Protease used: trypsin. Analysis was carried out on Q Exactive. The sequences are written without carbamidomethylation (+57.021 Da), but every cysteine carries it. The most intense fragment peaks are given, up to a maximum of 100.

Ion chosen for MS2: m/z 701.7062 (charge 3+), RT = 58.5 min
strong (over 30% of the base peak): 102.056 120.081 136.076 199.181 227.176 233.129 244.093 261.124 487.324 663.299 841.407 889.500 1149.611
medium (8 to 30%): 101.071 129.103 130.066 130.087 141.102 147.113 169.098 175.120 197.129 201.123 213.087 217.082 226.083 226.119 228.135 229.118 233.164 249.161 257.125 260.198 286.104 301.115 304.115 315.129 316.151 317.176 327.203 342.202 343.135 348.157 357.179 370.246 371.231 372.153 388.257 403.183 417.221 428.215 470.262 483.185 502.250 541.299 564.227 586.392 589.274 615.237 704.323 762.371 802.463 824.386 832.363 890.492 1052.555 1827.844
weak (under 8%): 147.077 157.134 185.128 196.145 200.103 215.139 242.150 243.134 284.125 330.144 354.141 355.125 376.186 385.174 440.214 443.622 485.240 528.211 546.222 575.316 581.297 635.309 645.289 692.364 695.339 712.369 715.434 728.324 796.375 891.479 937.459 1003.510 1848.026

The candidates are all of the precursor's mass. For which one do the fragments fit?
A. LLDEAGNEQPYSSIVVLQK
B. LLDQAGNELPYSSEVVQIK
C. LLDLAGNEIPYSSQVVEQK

LLDQAGNELPYSSEVVQIK, choice B. Series b and y, matched ions: 6 for A, 17 for B and 3 for C.

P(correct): 99%
Marked peaks: 136.08 (imm(Y)), 1149.61 (y10), 199.18 (a2), 663.30 (PYSSEV internal), 889.50 (y8), 487.32 (y4), 102.06 (imm(E)), 841.41 (b8), 227.18 (b2), 564.23 (PYSSE internal), 586.39 (y5), 147.11 (y1), 129.10 (y1-H2O), 348.16 (PYS internal), 403.18 (SSEV internal), 1052.56 (y9), 388.26 (y3), 357.18 (LDQ internal), 260.20 (y2), 370.25 (y3-H2O), 372.15 (DQAG internal), 371.23 (y3-NH3), 130.09 (y1-NH3), 101.07 (imm(Q)), 327.20 (VVQ internal), 257.13 (QAG internal), 802.46 (y7), 315.13 (DQA internal), 470.26 (b4), 301.12 (GNE internal), 316.15 (SEV internal), 342.20 (b3), 824.39 (b8-NH3), 304.12 (SSE internal), 541.30 (b5), 428.22 (LDQA internal), 286.10 (SSE-H2O internal), 575.32 (y10++), 937.46 (b9-NH3), 581.30 (b6-NH3), 715.43 (y6), 712.37 (b7), 330.14 (PYS-H2O internal), 695.34 (b7-NH3)